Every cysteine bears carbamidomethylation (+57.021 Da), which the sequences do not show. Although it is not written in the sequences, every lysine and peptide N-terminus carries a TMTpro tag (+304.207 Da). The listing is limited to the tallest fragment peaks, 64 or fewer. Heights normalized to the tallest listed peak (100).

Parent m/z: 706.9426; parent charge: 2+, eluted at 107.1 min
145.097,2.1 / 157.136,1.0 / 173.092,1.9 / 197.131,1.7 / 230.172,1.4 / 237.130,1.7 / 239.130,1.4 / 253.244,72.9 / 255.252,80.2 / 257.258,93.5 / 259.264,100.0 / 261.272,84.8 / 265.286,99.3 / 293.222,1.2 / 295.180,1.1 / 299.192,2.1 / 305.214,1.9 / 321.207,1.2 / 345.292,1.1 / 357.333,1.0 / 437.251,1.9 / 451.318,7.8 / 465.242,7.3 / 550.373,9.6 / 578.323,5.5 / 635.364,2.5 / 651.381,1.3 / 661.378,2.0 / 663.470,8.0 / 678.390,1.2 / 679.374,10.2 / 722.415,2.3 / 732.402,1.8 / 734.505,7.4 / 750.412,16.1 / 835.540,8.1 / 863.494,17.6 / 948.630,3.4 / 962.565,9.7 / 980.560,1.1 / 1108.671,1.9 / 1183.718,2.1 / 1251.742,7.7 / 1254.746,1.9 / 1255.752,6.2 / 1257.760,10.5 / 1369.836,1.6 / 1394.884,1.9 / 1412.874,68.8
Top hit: CLTALVK
Assignment confidence: 0.90
Mods: only the fixed ones
Chemical formula: C51[13C]14H115N11[15N]4O16S
Calculated monoisotopic mass: 1411.8718 Da
Mass error: -0.8 ppm
Bonds covered: 6 of 6
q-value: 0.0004
Precursor neutral mass: 1411.871 Da
What each peak is: parent at 1412.874, b_5 at 863.494, b_4 at 750.412, b_3 at 679.374, b_6 at 962.565, y_3 at 663.470, y_1 at 451.318, y_4 at 734.505, b_1 at 465.242, b_2 at 578.323, y_6 at 948.630, a_4 at 722.415, cleaved tag at 305.214, a_1 at 437.251, b_4-H2O at 732.402, a_3 at 651.381

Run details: Species: Cricetulus griseus. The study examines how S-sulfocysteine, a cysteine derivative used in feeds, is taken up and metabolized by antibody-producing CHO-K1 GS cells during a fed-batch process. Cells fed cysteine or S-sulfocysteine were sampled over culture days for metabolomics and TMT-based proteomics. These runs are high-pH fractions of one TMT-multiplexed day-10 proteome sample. Recorded for this sample: run type: fraction series; strain: CHO-K1 GS; material: cells; extract: tryptic peptides, high pH reversed-phase fraction; fraction: fraction 4. Protein digestion was performed with trypsin. Instrument for these spectra: timsTOF Pro.